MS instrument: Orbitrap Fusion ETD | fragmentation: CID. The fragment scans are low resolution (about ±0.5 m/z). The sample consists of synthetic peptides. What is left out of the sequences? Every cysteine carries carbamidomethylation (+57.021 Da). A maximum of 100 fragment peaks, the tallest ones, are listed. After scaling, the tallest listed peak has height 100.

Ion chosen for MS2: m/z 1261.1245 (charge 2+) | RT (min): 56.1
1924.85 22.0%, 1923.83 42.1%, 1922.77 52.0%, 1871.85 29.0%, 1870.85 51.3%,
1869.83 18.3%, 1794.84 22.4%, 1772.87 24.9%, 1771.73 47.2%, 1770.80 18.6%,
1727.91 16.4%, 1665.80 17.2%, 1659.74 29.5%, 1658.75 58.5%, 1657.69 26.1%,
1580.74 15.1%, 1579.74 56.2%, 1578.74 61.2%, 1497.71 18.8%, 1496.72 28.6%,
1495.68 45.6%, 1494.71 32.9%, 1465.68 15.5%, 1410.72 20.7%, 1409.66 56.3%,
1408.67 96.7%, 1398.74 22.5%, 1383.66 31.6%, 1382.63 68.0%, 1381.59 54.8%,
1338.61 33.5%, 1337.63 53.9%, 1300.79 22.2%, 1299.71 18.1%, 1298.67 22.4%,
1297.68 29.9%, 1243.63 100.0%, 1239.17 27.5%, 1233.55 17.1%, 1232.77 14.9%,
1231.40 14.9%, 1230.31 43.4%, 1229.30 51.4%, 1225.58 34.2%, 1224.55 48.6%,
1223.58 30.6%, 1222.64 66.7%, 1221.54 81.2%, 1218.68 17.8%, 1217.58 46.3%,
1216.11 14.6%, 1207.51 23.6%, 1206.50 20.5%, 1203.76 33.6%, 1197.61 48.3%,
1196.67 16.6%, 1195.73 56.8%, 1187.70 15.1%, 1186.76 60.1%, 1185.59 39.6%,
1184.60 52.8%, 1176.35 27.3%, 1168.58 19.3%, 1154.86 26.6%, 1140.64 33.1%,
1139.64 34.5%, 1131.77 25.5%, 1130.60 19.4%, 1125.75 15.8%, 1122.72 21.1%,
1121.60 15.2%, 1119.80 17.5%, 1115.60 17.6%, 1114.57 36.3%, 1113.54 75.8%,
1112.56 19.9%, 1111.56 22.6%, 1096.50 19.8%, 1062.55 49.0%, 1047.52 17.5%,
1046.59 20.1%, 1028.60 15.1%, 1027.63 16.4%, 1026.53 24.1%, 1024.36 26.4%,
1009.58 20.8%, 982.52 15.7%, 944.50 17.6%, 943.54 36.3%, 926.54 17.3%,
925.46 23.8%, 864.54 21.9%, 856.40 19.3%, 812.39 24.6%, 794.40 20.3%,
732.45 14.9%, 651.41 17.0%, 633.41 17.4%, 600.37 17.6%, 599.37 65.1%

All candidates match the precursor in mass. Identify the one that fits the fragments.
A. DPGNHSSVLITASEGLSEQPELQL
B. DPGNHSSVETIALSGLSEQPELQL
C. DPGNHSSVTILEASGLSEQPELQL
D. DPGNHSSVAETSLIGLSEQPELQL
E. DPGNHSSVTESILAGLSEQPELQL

E
Number of matched b and y ions: 17 for A, 18 for B, 17 for C, 16 for D and 24 for E.

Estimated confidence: confident, 99%
Peak labels: 1408.67 is b14, 1113.54 is y10, 599.37 is y5, 1578.74 is b16, 1195.73 is b23^2, 1409.66 is b14 iso1, 1579.74 is b16 iso1, 1337.63 is b13, 1184.60 is y11, 1922.77 is b19, 1224.55 is b12, 1923.83 is b19 iso1, 1185.59 is y11 iso1, 943.54 is y8, 1114.57 is y10 iso1, 1225.58 is b12 iso1, 1203.76 is y23^2, 1338.61 is b13 iso1, 1297.68 is y12, 1024.36 is b10, 925.46 is y8-H2O, 1207.51 is b12-NH3, 1111.56 is b11, 1298.67 is y12 iso1, 1794.84 is b18, 1206.50 is b12-H2O, 794.40 is b8, 1112.56 is b11 iso1, 1096.50 is y10-NH3, 856.40 is y7, 944.50 is y8 iso1, 600.37 is y5 iso1, 926.54 is y8-H2O iso1, 1665.80 is b17, 1727.91 is y16, 1465.68 is b15